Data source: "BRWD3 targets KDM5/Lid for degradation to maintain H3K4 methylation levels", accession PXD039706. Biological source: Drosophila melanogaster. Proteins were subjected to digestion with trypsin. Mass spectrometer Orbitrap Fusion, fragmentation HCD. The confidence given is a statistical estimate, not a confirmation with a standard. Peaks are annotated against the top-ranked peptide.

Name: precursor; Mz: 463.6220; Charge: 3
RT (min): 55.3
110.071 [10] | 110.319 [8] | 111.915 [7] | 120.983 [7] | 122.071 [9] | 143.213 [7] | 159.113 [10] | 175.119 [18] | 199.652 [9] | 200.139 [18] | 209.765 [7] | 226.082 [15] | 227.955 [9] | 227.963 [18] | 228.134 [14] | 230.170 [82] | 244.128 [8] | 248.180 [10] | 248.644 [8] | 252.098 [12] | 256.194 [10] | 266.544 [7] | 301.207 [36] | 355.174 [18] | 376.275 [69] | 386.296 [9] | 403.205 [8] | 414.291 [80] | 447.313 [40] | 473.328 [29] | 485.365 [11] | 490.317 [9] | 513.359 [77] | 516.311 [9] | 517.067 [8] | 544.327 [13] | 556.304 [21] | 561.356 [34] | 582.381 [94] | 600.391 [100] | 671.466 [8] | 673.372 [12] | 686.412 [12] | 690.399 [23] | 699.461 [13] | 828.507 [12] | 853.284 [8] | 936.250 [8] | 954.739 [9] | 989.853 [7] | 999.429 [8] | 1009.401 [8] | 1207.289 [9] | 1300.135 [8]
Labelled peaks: y1 +K[TMT6plex] 376.28 | y2 +A 447.31 | y3 +N 561.36 | y4 +E 690.40 | b1 +[TMT6plex]-A 301.21 | b2 +L 414.29 | b3 +V 513.36 | b4 +S 600.39 | b5 +V 699.46 | b6 +E 828.51 | y3-NH3 544.33 | y4-NH3 673.37 | b4-H2O 582.38 | a2 386.30 | a3 485.37 | a5 671.47 | cleaved tag 230.17
Proposed peptide: [TMT6plex]-ALVSVENAK[TMT6plex] (99%)
Formula: C56[13C]8H111N13[15N]2O18 | Intensity explained: 64% | Protein: LD07988p (Dmel\CG8578, Q9VXN3) | Protein's organism: Drosophila melanogaster | Measured neutral mass: 1387.844 Da